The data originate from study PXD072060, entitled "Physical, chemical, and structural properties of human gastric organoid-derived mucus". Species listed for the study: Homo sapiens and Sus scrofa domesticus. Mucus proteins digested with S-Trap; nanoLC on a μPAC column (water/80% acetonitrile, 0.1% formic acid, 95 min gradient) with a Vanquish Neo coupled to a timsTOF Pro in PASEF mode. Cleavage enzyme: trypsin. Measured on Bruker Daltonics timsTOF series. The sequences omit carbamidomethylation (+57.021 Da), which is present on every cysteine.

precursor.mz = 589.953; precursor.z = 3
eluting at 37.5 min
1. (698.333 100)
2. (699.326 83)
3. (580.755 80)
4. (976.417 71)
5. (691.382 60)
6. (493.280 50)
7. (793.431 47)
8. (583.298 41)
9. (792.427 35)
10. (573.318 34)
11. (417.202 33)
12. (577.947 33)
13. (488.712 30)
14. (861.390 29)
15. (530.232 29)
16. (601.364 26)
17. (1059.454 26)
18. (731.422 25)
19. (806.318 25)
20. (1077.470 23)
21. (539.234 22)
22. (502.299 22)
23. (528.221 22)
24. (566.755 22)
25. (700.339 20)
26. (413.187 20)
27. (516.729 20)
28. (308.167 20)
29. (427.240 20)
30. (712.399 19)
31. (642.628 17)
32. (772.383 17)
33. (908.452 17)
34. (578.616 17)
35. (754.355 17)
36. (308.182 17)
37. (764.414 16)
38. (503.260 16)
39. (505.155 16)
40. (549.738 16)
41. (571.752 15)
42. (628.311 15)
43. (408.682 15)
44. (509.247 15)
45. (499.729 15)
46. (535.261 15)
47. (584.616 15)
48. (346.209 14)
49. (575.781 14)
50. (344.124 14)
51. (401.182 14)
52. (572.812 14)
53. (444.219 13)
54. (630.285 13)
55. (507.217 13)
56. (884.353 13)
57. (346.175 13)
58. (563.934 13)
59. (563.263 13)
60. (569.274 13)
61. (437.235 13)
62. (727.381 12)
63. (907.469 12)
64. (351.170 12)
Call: GIHFQDYDTTPFQAK (prob. 99%)
Modifications: none
Chemical formula: C81H114N20O25
Intensity explained: 44%
Protein: 15-hydroxyprostaglandin dehydrogenase [NAD(+)] (HPGD, P15428)
Taxon: Homo sapiens
Residues whose order the peaks leave open: G1-H3, F4-Q5, T10-P11, Q13-K15
Identified fragments:
ion	m/z
y3+	346.209
y4+	493.280
y6+	691.382
y7+	792.427
y8+	907.469
b3+	308.167
b5+	583.298
b6+	698.333
b7+	861.390
b8+	976.417
b8++	488.712
b9+	1077.470
b9++	539.234
b4-H2O+	437.235
b9-H2O+	1059.454
b9-H2O++	530.232
b10-H2O++	580.755
internal TPF	346.175
internal HFQD	528.221